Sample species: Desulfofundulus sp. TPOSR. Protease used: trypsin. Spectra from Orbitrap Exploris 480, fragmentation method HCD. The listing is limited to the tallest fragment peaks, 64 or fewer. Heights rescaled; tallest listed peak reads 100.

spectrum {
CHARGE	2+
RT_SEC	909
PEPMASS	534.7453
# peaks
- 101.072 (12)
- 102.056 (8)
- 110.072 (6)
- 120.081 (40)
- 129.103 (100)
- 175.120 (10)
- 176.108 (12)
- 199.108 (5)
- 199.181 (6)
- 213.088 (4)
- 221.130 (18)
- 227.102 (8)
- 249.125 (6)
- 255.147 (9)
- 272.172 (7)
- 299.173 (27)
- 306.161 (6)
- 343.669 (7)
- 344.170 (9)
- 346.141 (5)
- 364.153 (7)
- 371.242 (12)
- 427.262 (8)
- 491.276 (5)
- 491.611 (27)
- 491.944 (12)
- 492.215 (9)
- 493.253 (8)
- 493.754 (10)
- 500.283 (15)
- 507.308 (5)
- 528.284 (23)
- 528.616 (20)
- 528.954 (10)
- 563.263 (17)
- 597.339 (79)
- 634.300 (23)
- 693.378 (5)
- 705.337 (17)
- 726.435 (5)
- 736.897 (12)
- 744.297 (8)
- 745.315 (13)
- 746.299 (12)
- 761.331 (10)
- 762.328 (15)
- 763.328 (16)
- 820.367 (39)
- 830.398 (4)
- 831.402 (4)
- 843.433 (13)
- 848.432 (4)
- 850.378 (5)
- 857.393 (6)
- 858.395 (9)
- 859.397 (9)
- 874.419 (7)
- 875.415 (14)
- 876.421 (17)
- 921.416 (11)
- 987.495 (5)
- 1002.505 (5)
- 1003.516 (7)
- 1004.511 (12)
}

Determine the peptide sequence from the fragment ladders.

Taking the precursor at m/z 534.7453 with its charge of 2+, we get a neutral mass of 1067.476 Da.

y series, C-terminal end first, starting from the mass of water plus a proton (19.018):
y1 175.120: +156.102 = R
y2 306.161: +131.041 = M
y(n) 563.263: +257.102 = a gap that may be A + W, or E + Q (this step gives no order)
y(n) 634.300: +71.037 = A
y(n) 705.337: +71.037 = A
y(n) 820.367: +115.030 = D
y(n) 921.416: +101.049 = T
Mass difference, last y ion to MH+: 147.07 = F

Here is the b series, read from the N-terminus and starting from a proton (1.007):
b2 249.125: +248.118 = a gap that may be F + T (this step gives no order)
b3 364.153: +115.028 = D
b(n) 763.328: +399.175 = a gap, left open
Remainder from the last b ion to MH+ minus water: 287.14 = a gap that may be M + R, or T + W (this step gives no order)

So far the sequence reads FTDAA{257.102}MR, with masses in place of the unread parts.

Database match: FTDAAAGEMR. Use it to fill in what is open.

257.102: AGE, 257.101 by calculation
The whole peptide comes to 1067.471 Da, against 1067.476 measured.

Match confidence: very high, 99%
Ions assigned:
immonium F 120.08
y8 820.37
y6 634.30
a2 221.13
y7 705.34
y5 563.26
b8 763.33
b8-H2O 745.32
y9 921.42
y1 175.12
y7-H2O 2+ 344.17
immonium E 102.06
b3 364.15
b2 249.13
y2 306.16
b3-H2O 346.14